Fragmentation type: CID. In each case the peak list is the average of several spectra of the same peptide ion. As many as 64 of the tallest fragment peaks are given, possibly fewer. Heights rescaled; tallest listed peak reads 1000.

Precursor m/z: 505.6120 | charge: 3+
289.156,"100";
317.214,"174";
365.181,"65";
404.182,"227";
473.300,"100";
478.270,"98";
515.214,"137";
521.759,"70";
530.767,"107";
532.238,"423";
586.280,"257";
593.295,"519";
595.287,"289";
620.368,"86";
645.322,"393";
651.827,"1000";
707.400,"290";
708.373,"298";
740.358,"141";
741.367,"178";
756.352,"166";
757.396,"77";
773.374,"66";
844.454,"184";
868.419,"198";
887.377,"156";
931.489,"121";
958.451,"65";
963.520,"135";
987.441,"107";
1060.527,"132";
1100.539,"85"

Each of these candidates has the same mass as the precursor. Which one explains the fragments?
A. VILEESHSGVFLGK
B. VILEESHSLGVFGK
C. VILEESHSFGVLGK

The answer is C, VILEESHSFGVLGK. Count the b and y ions that match: 10 for A, 9 for B and 12 for C.

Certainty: confident
Labelled peaks: 317.21 y3, 473.30 y5, 620.37 y6, 707.40 y7, 844.45 y8, 931.49 y9, 1060.53 y10, 530.77 y10²⁺, 595.29 y11²⁺, 651.83 y12²⁺, 708.37 y13²⁺, 521.76 b9²⁺, 586.28 y11-H2O²⁺